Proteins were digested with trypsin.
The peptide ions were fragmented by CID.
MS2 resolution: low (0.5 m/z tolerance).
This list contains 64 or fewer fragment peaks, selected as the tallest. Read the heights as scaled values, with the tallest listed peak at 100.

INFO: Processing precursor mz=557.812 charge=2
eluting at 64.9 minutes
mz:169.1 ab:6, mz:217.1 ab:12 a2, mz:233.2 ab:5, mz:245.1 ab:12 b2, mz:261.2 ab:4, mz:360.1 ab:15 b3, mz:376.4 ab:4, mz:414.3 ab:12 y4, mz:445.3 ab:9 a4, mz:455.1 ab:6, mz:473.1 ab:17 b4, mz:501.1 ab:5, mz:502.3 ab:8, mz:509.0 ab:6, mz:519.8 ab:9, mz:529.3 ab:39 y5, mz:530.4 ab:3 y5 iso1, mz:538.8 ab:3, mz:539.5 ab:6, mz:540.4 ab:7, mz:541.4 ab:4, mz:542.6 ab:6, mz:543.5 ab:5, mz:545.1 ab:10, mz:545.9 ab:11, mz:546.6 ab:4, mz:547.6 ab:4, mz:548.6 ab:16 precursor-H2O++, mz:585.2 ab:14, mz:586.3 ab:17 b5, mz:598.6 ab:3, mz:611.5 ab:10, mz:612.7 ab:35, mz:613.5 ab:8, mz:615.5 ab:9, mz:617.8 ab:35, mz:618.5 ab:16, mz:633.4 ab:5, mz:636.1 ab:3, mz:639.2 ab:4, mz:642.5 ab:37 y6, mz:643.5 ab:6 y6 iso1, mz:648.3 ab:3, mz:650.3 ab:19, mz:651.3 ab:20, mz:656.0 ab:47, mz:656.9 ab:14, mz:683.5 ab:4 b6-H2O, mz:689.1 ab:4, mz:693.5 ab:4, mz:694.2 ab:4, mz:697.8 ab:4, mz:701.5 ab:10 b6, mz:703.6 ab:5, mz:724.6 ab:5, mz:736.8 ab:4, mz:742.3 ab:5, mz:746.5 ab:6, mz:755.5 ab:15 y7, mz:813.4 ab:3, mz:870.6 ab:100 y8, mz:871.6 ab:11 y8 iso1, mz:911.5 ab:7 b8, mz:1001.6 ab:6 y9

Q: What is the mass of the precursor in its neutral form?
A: 1113.609 Da, the result of (m/z minus 1.00728) times 2.

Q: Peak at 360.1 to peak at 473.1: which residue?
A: A gap of 113.0 fits leucine or isoleucine (L/I), residue mass 113.1.

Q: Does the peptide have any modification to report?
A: No modification to report.

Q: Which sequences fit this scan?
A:
1) IMDLIDPIGK 0.99

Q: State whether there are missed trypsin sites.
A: Zero missed sites.

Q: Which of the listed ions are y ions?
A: y4, y5, y6, y7, y8 and y9.